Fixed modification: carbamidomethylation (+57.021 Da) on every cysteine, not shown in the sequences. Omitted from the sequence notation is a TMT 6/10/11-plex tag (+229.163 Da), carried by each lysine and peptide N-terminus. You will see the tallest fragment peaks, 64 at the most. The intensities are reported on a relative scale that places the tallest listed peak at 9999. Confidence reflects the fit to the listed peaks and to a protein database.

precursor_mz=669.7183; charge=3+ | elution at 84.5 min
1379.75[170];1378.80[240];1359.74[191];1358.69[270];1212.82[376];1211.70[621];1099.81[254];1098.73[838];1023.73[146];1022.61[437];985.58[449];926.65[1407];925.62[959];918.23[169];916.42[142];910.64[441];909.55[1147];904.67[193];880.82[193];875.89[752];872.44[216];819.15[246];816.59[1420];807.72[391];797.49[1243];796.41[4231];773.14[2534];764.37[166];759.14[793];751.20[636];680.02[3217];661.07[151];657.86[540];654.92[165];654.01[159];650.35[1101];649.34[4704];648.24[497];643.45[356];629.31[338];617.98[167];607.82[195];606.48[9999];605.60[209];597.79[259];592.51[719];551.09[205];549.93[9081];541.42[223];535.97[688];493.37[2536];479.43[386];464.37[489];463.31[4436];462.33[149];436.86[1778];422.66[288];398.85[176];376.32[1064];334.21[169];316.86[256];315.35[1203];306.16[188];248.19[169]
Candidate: RQDNEILIFWSK
Conf.: firm, 99%
Not ruled out: none found
Modifications: only the fixed ones | Cleavages seen: 8 of 11 | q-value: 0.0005 | Source protein: C-reactive protein (CRP, P02741) | Organism: Homo sapiens | Order not fixed by the main ion series: R1-D3, N4-E5
Peak identities: y_1 376.32 | y_2 463.31 | y_3 649.34 | y_4 796.41 | y_5 909.55 | y_6 1022.61 | y_9 1378.80 | b_3 629.31 | b_3(2+) 315.35 | b_5 872.44 | b_5(2+) 436.86 | b_6 985.58 | b_6(2+) 493.37 | b_7 1098.73 | b_7(2+) 549.93 | b_8 1211.70 | b_8(2+) 606.48 | b_9 1358.69 | b_9(2+) 680.02 | b_10(2+) 773.14 | b_11(2+) 816.59 | y_2 iso1 464.37 | y_3 iso1 650.35 | y_4 iso1 797.49 | y_5 iso1 910.64 | y_6 iso1 1023.73 | b_7 iso1 1099.81 | b_8 iso1 1212.82 | b_9 iso1 1359.74 | y_9 iso1 1379.75

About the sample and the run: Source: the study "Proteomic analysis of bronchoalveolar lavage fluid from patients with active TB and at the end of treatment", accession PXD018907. Taxonomy: Homo sapiens. Sample conditions: material: bronchoalveolar lavage fluid supernatant; mixed groups: active TB pretreatment and end of treatment in one TMT set; extract: albumin and IgG depleted, C18 StageTip fractionated peptides; fraction: fraction 8. Digestion of the proteins employed trypsin. These are CID spectra acquired on Orbitrap Fusion Lumos. The fragment scans are low resolution (about ±0.5 m/z).